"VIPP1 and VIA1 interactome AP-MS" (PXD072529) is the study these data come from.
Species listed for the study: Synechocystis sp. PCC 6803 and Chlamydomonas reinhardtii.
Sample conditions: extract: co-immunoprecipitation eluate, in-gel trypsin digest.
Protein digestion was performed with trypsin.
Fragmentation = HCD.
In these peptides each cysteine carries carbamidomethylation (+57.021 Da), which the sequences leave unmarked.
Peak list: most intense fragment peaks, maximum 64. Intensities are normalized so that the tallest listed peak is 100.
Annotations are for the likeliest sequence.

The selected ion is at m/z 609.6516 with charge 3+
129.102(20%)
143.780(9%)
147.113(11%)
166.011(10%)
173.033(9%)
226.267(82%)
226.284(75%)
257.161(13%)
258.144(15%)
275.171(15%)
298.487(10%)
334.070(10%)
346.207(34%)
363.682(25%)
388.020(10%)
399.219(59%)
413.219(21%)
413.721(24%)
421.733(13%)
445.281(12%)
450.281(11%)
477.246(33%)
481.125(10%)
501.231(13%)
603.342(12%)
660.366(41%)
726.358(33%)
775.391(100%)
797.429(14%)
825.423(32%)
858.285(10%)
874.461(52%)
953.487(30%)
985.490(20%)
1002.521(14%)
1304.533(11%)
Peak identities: y1-H2O (129.10); y1 (147.11); y2-H2O (257.16); y2-NH3 (258.14); y2 (275.17); y3 (346.21); b6^2 (363.68); b7^2 (413.22); y4 (445.28); b4 (450.28); b8^2 (477.25); y6 (603.34); y7 (660.37); b6 (726.36); y8 (775.39); a7 (797.43); b7 (825.42); y9 (874.46); b8 (953.49); y10-NH3 (985.49); y10 (1002.52)
First choice: KAHLM[Oxidation]EVQVN[Deamidated]GGTVAQK (0.99)
Molecular formula: C77H131N23O26S; Precursor mass error: -1.5 ppm; Bond coverage: 11 of 16; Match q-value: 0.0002; Observed mass: 1825.933 Da; Order taken from the database: K1-L4, M5-E6, G12-T13